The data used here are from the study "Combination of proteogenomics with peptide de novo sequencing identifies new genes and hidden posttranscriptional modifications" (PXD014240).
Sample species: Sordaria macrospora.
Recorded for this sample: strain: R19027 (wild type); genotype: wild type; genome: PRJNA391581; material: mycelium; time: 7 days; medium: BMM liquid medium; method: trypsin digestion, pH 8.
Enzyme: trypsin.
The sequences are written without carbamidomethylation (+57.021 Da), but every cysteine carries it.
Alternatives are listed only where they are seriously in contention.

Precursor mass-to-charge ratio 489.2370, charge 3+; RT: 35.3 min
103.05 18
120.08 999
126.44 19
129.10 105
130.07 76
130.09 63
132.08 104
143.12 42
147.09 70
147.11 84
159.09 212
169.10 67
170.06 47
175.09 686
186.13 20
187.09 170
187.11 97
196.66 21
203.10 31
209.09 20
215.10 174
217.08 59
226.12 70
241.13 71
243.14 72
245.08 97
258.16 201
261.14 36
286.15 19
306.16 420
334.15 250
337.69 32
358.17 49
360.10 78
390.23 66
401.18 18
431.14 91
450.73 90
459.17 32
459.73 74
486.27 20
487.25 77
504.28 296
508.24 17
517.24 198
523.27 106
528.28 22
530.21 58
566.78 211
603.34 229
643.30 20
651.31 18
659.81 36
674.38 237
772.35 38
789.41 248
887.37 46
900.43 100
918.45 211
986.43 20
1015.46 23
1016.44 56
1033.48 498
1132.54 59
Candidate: FWVDEDAVNKDK
Probability: 0.99
Formula: C66H96N16O22 | Precursor error: +0.5 ppm | Cleavages seen: 10 of 11 | Source protein: Flavin reductase like domain-containing protein (SMACR_05303, A0A8S8ZZ50) | Residues: 258-269 | Neutral mass: 1464.689 Da | Residues the ladder does not order: K10-D11
Interpreted peaks: Imm-F (120.08); y1-H2O (129.10); y1-NH3 (130.09); y1 (147.11); Imm-W (159.09); y3-NH3²⁺ (187.11); internal-VD (215.10); internal-DE-CO (217.08); internal-NK (243.14); internal-DE (245.08); internal-WV-CO (258.16); internal-WV (286.15); a2 (306.16); b2 (334.15); y6²⁺ (337.69); internal-NKD (358.17); internal-DED (360.10); y3 (390.23); internal-WVD (401.18); internal-DEDA (431.14); y8-H2O²⁺ (450.73); internal-VDED (459.17); y8²⁺ (459.73); y4-H2O (486.27); y4-NH3 (487.25); y4 (504.28); y9-H2O²⁺ (508.24); y9²⁺ (517.24); y10²⁺ (566.78); y5 (603.34); y11²⁺ (659.81); y6 (674.38); y7 (789.41); y8-H2O (900.43); y8 (918.45); y9-H2O (1015.46); y9 (1033.48); y10 (1132.54)